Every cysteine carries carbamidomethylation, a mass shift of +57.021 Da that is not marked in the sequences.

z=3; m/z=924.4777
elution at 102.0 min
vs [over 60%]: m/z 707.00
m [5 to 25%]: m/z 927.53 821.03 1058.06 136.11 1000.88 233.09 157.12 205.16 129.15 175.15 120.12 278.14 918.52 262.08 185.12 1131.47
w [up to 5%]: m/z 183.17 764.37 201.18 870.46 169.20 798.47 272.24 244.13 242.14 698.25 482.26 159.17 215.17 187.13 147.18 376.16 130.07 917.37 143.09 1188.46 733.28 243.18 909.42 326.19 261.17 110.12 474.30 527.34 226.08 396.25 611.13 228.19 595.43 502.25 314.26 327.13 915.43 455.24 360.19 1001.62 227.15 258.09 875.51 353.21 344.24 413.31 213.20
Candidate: TMYNFNFNVLDPYVVRPVAVAWR
Posterior probability: 0.99
Mods: none
Elemental formula: C131H191N33O32S
Precursor error: +2.1 ppm
Intensity explained: 57%
Neutral mass: 2770.411 Da
Stretches of unproven order: T1-M2, N4-F5, N8-V9, L10-D11, P12-V14, P17-W22
Peak identities: 707.00 (y12++), 927.53 (y16++), 821.03 (y14++), 1058.06 (y18++), 136.11 (Y immonium), 1000.88 (y17++), 233.09 (b2), 157.12 (y1-H2O), 205.16 (a2), 175.15 (y1), 120.12 (F immonium), 1131.47 (b9), 798.47 (y7), 482.26 (a4), 159.17 (W immonium), 215.17 (b2-H2O), 909.42 (b15++), 527.34 (y9++), 396.25 (b3)

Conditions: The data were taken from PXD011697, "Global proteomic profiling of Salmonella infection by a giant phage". Sampled organism(s): Salmonella phage SPN3US. Digestion protease: trypsin. MS used: Orbitrap Fusion Lumos. Fragments were measured at unit resolution, so match them within 0.5 m/z.